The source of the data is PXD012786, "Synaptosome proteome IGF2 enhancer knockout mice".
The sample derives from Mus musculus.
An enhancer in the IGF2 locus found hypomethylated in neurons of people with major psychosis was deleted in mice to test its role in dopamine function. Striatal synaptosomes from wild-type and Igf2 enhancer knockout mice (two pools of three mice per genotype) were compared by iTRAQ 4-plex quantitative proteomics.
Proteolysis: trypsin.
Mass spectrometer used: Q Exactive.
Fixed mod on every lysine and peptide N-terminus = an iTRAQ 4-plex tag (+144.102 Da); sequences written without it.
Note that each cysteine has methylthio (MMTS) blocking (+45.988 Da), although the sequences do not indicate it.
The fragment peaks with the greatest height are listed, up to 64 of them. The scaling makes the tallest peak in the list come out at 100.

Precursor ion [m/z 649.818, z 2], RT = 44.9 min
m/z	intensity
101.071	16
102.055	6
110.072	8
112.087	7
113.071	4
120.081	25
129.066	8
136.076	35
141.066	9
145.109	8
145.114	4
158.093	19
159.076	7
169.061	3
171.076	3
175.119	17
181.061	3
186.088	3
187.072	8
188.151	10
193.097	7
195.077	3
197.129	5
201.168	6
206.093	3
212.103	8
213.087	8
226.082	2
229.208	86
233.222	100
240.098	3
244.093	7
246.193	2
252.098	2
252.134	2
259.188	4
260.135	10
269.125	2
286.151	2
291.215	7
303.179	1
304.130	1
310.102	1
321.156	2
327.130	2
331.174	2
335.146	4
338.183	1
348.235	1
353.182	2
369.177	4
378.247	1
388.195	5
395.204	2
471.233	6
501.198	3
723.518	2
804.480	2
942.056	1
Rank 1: DAGM(+15.99)QLQGYR
Probability correct: 65%
Next best: none of these, 35%
Measured neutral mass: 1297.621 Da
Interpreted peaks:
136.08: imm(Y)
158.09: y1-NH3
175.12: y1
101.07: imm(Q)
260.14: b1
145.11: intact tag
112.09: imm(R-NH3)
471.23: b4-CH4SO
388.20: b3
395.20: y3
321.16: y2-NH3
331.17: b2
303.18: a2
338.18: y2